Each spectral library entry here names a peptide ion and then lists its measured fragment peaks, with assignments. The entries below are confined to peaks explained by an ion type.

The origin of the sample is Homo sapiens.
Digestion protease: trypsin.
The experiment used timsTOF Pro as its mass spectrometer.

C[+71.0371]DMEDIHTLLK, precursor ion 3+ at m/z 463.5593
458.166 30 b7^2
541.790 38 y9-NH3^2
598.812 53 y10-H2O^2
611.378 48 y5
724.471 82 y6
839.495 100 y7
968.544 44 y8
1099.584 32 y9
Estimated confidence: 99%

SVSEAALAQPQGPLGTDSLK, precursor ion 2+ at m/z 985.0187
456.205 11 b5-H2O
462.260 8 y4
474.219 10 b5
517.264 10 a6
527.243 28 b6-H2O
545.257 21 b6
620.323 13 y6
640.333 8 b7-H2O
658.339 26 b7
711.359 13 b8-H2O
729.379 27 b8
830.472 7 y8
857.441 9 b9
887.471 12 y9
1015.539 8 y10
1082.544 4 b11
1112.592 100 y11
1223.628 8 y12-NH3
1240.643 5 y12
1311.684 15 y13
1312.690 16 y13 isotope
1424.771 6 y14
Estimated confidence: 99%

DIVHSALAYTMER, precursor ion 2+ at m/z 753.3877
435.200 20 y3
465.250 26 b4
534.269 58 b5-H2O
552.275 23 b5
580.781 41 y10-H2O^2
589.787 55 y10^2
639.323 23 y11^2
639.820 32 y11^2 isotope
744.865 22 precursor-NH3^2
745.369 27 precursor-NH3^2 isotope
770.350 50 y6
883.434 31 y7
954.469 43 y8
1041.509 100 y9
1178.560 26 y10
Estimated confidence: 90%

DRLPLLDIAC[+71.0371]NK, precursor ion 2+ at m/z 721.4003
255.112 7 b2-NH3
261.157 16 y2
435.205 18 y3
506.239 33 y4
595.354 21 b5
619.325 26 y5
663.882 35 y11^2
664.385 48 y11^2 isotope
708.440 32 b6
712.390 8 precursor-H2O^2
712.880 8 precursor-NH3^2
734.350 13 y6
823.469 100 b7
936.550 39 b8
1007.586 44 b9
1057.568 13 y9
1181.636 18 b10
Estimated confidence: 99%